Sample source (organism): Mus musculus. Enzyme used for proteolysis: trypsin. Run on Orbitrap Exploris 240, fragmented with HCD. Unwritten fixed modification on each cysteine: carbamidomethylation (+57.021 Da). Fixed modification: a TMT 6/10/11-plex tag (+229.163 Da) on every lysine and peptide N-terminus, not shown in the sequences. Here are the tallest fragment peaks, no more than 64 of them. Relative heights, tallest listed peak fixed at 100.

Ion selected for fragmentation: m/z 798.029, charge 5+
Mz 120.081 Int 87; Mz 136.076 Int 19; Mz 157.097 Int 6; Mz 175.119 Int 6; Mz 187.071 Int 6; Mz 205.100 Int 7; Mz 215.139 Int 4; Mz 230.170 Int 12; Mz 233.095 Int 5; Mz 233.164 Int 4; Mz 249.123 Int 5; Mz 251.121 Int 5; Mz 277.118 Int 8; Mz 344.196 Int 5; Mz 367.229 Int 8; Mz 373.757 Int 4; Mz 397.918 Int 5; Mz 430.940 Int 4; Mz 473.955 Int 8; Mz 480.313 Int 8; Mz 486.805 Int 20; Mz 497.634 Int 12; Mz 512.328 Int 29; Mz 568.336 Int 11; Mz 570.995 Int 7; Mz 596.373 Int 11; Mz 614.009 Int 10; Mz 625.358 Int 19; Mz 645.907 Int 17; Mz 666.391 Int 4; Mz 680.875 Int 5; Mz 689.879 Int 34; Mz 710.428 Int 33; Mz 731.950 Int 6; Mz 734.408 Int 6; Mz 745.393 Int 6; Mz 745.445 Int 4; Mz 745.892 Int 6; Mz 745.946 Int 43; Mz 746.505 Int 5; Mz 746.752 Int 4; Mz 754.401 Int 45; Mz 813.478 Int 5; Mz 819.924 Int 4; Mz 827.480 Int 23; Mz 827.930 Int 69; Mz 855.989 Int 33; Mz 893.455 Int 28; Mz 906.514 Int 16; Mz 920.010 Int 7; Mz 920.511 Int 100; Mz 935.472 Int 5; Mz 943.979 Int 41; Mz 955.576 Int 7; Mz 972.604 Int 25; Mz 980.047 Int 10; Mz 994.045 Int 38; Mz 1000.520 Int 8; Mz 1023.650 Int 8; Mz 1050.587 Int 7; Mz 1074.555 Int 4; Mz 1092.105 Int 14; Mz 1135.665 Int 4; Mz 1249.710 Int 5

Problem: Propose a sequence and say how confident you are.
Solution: HLWKPAVEAYGEFLTMFEENYPETLKR
Confidence: high

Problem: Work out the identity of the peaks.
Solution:
y(1)	175.119
y(4)	746.505
y(4)^2+	373.757
y(6)	972.604
y(6)^2+	486.805
y(7)	1135.665
y(7)^2+	568.336
y(8)	1249.710
y(8)^2+	625.358
y(9)^2+	689.879
y(10)^2+	754.401
y(11)^2+	827.930
y(12)^2+	893.455
y(13)^2+	943.979
y(14)^2+	1000.520
b(1)	367.229
b(2)	480.313
b(3)	666.391
b(4)	1023.650
b(4)^2+	512.328
b(6)^2+	596.373
b(6)^3+	397.918
b(7)^2+	645.907
b(7)^3+	430.940
b(8)^2+	710.428
b(8)^3+	473.955
b(9)^2+	745.946
b(9)^3+	497.634
b(10)^2+	827.480
b(11)^2+	855.989
b(11)^3+	570.995
b(12)^2+	920.511
b(12)^3+	614.009
b(13)^2+	994.045
b(14)^2+	1050.587
b(15)^3+	734.408
y(6)-NH3	955.576
y(9)-H2O^2+	680.875
y(10)-H2O^2+	745.393
y(10)-NH3^2+	745.892
y(13)-NH3^2+	935.472
b(15)-H2O^2+	1092.105
internal GE	187.071
internal TM-CO	205.100
internal LT	215.139
internal TM	233.095
internal EF-CO	249.123
internal EF	277.118
immonium F	120.081
immonium Y	136.076
tag ion	230.170

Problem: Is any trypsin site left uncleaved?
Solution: The chain stayed uncut after K26, which makes 1.